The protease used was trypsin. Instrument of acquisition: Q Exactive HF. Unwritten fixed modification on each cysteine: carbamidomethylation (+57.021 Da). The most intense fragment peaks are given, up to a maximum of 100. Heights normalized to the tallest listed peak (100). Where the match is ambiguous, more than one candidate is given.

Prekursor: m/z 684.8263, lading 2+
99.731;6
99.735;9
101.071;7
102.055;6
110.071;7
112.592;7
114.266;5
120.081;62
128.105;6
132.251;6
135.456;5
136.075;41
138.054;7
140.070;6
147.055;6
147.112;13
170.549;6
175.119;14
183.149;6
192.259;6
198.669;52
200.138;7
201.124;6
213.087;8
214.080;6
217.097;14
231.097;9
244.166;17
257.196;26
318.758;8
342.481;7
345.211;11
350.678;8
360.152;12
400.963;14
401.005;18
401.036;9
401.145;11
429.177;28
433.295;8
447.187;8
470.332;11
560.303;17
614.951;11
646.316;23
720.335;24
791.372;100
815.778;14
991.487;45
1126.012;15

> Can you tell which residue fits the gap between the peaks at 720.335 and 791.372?
Gap 71.037: alanine (A), residue mass 71.037.

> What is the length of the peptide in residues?
12 amino acid residues.

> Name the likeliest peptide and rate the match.
ETFSIACSQTPK
Probability: 0.99

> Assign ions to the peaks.
immonium Q at 101.071; a1 at 102.055; immonium F at 120.081; y1 at 147.112; int(SI) at 201.124; b2-H2O at 213.087; b2 at 231.097; y2 at 244.166; y3 at 345.211; b3-H2O at 360.152; b4-H2O at 447.187; y5 at 560.303; y6 at 720.335; y7 at 791.372; y9 at 991.487

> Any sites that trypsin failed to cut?
Missed sites: 0.

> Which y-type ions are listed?
y1, y2, y3, y5, y6, y7 and y9.

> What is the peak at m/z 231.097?
Identity of m/z 231.097: b2 - the first 2 residues (ET), charge 1+.